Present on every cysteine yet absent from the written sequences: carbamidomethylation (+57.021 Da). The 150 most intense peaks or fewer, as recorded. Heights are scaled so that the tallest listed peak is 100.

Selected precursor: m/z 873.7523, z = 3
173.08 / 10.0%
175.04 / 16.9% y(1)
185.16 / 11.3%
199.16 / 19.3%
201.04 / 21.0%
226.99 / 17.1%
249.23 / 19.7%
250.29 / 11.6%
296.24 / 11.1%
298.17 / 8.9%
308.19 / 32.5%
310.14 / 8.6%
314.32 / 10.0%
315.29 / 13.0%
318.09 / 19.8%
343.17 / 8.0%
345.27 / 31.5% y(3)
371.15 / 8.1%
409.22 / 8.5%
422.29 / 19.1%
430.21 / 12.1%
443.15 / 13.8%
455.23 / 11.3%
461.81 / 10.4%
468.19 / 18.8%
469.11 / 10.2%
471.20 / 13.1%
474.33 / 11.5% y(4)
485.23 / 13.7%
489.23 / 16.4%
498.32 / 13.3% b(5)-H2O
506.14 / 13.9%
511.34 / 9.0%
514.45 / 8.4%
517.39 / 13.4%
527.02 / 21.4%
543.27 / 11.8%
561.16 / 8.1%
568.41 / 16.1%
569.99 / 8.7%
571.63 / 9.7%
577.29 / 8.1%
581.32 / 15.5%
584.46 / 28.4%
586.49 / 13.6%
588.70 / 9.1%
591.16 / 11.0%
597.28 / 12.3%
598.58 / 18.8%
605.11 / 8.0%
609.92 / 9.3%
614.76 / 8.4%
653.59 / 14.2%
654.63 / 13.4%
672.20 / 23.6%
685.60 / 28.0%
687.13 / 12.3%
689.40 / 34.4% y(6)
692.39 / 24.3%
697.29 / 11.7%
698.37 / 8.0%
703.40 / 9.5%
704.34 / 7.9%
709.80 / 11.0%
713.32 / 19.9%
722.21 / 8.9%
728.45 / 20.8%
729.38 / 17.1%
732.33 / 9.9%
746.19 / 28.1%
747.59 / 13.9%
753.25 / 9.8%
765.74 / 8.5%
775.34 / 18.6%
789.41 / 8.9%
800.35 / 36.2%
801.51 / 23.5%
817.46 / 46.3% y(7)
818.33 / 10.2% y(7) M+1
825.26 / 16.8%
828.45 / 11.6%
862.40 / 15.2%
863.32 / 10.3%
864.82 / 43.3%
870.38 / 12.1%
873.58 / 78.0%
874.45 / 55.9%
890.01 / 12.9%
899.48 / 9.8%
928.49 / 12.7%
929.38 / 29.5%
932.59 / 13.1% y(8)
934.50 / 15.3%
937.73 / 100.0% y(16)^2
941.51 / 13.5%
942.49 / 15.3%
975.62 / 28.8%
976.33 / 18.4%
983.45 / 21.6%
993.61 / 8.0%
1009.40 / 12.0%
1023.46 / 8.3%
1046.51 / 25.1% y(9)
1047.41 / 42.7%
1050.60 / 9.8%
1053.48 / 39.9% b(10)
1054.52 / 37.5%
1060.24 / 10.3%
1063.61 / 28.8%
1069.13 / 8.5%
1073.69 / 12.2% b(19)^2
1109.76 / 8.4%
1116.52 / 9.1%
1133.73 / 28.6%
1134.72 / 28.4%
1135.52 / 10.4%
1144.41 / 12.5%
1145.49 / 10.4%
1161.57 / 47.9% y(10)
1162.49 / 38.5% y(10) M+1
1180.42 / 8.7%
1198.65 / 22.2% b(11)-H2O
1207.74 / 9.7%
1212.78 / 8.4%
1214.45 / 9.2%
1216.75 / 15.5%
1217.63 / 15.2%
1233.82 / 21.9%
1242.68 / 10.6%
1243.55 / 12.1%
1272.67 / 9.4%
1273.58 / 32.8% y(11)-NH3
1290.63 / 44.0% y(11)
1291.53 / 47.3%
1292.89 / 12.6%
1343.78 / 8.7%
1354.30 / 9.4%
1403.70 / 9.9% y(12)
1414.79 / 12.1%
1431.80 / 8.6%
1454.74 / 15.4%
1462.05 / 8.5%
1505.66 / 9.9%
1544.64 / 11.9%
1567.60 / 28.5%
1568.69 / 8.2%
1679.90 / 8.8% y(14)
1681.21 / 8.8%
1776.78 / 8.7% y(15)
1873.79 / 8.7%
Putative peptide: ILDSSETPPIYIEDNDQTNEAVR
Estimated confidence: confident, 99%
Chemical formula: C111H175N29O44 | Share of listed intensity explained: 22% | Backbone bonds with an ion: 14 of 22 | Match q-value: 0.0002 | Neutral mass: 2618.235 Da

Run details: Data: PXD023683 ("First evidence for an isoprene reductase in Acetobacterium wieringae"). Sample details: organism: enrichment culture (Acetobacterium wieringae and Comamonas sp.); material: cells; medium: H2/bicarbonate minimal medium; treatment: isoprene; time: 10 days. Cleaved with trypsin. Tandem mass spectra were obtained on Orbitrap Fusion Lumos by means of HCD fragmentation. Low-resolution MS/MS; allow 0.5 m/z on fragment masses.